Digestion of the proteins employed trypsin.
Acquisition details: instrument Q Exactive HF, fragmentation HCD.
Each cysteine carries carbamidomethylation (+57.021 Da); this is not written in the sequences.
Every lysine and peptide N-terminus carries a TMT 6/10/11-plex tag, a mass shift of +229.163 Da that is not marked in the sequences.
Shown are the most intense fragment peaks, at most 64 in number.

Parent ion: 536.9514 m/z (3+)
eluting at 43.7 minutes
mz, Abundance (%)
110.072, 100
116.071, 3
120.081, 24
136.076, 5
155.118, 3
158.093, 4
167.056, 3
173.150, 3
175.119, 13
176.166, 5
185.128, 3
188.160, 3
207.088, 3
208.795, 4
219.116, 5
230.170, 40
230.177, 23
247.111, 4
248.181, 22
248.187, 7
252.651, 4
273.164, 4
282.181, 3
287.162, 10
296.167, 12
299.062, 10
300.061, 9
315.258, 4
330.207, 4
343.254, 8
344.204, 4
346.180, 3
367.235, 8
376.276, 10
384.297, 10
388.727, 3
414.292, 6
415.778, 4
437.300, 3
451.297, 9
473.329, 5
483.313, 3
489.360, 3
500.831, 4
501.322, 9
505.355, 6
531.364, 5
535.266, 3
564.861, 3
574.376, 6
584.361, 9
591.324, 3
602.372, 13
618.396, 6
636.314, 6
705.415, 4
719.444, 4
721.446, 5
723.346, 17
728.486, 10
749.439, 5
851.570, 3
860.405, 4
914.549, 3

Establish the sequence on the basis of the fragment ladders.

For precursor m/z 536.9514 and charge 3+: neutral mass 1607.832 Da.

For the y series, read from the C-terminus and start from water plus a proton (19.018):
y1 175.119: +156.101 = R
y? 535.266: +360.147 = an unassigned stretch
y? 636.314: +101.048 = T
y? 723.346: +87.032 = S
y? 860.405: +137.059 = H
Step from the final y ion to the whole peptide (MH+): 748.43 = an unassigned stretch

b-ion ladder, read starting at the N-terminus, from a single proton (1.007):
b1 343.254: +342.247 = L/I with the terminal +229.16
b2 414.292: +71.038 = A
b3 501.322: +87.030 = S
b4 602.372: +101.050 = T
b5 749.439: +147.067 = F

Combined: LASTFHST{360.147}R. These steps give only the mass of each gap. Leu and Ile weigh the same, so both are written L.

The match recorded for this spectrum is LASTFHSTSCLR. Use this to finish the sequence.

360.147 Da is SC(+57.02)L, whose residues add up to 360.147.
Its calculated mass is 1607.829 Da, and the precursor gives 1607.832.

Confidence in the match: 0.99
Marked peaks: 110.072 = imm(H); 120.081 = imm(F); 158.093 = y1-NH3; 175.119 = y1; 230.170 = whole tag; 315.258 = a1; 343.254 = b1; 414.292 = b2; 473.329 = a3; 483.313 = b3-H2O; 501.322 = b3; 535.266 = y4; 574.376 = a4; 584.361 = b4-H2O; 602.372 = b4; 636.314 = y5; 721.446 = a5; 723.346 = y6; 749.439 = b5; 860.405 = y7